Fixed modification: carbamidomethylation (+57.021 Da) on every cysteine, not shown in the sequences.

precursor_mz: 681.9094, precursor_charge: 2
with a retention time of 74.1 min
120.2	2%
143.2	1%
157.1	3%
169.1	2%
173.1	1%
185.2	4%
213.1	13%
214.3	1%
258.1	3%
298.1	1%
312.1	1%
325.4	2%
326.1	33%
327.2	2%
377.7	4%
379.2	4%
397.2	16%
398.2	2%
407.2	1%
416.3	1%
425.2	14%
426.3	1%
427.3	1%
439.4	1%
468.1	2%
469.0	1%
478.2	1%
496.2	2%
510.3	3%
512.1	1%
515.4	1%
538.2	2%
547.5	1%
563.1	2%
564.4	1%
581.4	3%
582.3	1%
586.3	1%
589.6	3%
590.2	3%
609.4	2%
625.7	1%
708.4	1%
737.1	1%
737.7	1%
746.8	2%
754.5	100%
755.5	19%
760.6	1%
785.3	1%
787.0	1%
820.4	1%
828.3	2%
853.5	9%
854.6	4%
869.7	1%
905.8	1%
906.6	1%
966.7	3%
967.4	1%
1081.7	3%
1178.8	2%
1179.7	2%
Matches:
1) LAPDLVPAAVIAGR | secure, 99%
PTMs: none | Formula: C62H107N17O17 | Monoisotopic mass: 1361.8031 Da | Share of listed intensity explained: 59% | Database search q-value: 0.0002 | Source protein: Heme biosynthesis protein HemY (KEC54_03980, A0AAX3WJA2) | Residues: 256-269
Fragment matches:
754.5: y8
755.5: y8+i
397.2: b4
853.5: y9
185.2: b2
377.7: y8^2
379.2: b4-18
854.6: y9+i
581.4: a6
1081.7: y11
510.3: b5
966.7: y10
609.4: b6
1178.8: y12
398.2: b4+i
1179.7: y12+i

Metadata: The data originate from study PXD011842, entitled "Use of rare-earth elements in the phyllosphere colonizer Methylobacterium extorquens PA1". Sample from Methylorubrum extorquens PA1. Sample conditions: strain: PA1; material: bacterial cells. Enzyme used for proteolysis: trypsin. Tandem mass spectra were obtained on Orbitrap Fusion by means of HCD fragmentation. Low-resolution MS/MS; allow 0.5 m/z on fragment masses.